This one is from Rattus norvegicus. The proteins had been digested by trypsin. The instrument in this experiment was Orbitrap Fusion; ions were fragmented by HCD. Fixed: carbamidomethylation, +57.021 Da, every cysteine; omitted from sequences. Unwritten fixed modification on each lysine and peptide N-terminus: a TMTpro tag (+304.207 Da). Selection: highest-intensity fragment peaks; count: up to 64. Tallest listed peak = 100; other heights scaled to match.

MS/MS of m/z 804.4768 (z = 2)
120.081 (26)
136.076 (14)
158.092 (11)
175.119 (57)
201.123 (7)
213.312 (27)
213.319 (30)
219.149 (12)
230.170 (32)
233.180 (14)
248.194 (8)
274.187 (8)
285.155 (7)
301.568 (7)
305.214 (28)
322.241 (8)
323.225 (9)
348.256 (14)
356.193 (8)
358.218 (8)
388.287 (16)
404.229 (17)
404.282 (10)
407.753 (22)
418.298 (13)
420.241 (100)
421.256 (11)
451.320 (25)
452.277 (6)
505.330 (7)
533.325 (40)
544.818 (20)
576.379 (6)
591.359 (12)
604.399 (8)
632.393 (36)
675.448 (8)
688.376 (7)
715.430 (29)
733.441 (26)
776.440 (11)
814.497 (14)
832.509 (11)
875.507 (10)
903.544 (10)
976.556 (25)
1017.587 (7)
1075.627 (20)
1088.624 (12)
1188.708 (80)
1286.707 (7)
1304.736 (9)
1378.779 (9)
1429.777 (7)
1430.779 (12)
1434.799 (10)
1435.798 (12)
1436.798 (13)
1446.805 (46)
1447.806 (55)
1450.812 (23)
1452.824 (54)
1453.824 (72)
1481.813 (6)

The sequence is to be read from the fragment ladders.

The precursor has m/z 804.4768 and charge 2+, which gives a neutral mass of 1606.939 Da.

For the y series, read from the C-terminus and start from water plus a proton (19.018):
y1 175.119: +156.101 = R
y2 274.187: +99.068 = V
y3 421.256: +147.069 = F
y5 591.359: +170.103 = a gap (could be A + V, or G + L/I, in either order)
y7 776.440: +185.081 = a gap (could be A + N, or G + Q, in either order)
y8 875.507: +99.067 = V
y9 976.556: +101.049 = T
y10 1075.627: +99.071 = V
y11 1188.708: +113.081 = L/I
Difference between MH+ and the last y ion: 419.24 = D with the terminal +304.21

b-ion ladder, read starting at the N-terminus, from a single proton (1.007):
b1 420.241: +419.234 = D with the terminal +304.21
b2 533.325: +113.084 = L/I
b3 632.393: +99.068 = V
b4 733.441: +101.048 = T
b5 832.509: +99.068 = V
b6 903.544: +71.035 = A
b7 1017.587: +114.043 = N
b8 1088.624: +71.037 = A

The complement of y 421.256 lies 99.07 from b 1088.624: V

The matching peptide is DIVTVANAVFVR; 1606.937 Da is its calculated mass. Telling L from I takes more than these masses.

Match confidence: 0.99
Fragment matches: b1 420.241, y11 1188.708, y1 175.119, b2 533.325, b3 632.393, b4-H2O 715.430, intact tag 305.214, b4 733.441, immonium F 120.081, y9 976.556, y10 1075.627, y3-NH3 404.229, b5-H2O 814.497, y5 591.359, b8 1088.624, y3 421.256, y1-NH3 158.092, y7 776.440, b5 832.509, y8 875.507, b6 903.544, int. VANA 356.193, a3 604.399, y2 274.187, int. VAN 285.155, b7 1017.587, a2 505.330, y6-NH3 688.376, int. VT 201.123